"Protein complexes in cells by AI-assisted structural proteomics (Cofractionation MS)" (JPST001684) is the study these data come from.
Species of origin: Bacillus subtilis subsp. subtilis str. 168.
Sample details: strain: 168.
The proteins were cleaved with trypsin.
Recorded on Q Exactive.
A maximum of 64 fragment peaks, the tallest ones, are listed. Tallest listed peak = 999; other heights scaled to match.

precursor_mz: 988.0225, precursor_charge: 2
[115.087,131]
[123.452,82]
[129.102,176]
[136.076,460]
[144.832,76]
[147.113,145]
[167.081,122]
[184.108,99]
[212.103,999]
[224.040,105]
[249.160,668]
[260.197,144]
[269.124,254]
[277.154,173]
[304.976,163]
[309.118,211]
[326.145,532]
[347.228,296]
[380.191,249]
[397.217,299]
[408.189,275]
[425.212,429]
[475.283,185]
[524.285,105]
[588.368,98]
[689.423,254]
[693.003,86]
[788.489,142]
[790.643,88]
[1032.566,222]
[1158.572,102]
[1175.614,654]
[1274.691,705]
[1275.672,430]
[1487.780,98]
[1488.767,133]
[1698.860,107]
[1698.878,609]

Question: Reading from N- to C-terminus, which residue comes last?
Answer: K, lysine.

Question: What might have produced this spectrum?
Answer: LYPNGGVVE(me)DEVTLQSIK
Match probability: 85%

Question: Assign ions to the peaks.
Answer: 212.103 -> internal PN; 1274.691 -> y11; 249.160 -> a2; 1175.614 -> y10; 1698.878 -> y16; 326.145 -> internal PNGG; 136.076 -> Y immonium; 425.212 -> internal PNGGV; 347.228 -> y3; 269.124 -> internal PNG; 689.423 -> y6; 1032.566 -> y9; 475.283 -> y4; 129.102 -> y1-18; 277.154 -> b2; 147.113 -> y1; 260.197 -> y2; 788.489 -> y7; 524.285 -> internal PNGGVV; 1158.572 -> y10-17; 184.108 -> internal PN-28; 588.368 -> y5; 1487.780 -> y14

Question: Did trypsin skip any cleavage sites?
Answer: Zero.

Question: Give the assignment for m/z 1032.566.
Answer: m/z 1032.566 is labelled y9, which refers to the last 9 residues (DEVTLQSIK), charge 1+.

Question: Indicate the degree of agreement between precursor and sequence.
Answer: Since the calculated m/z is 988.0228, the error works out to -0.3 ppm.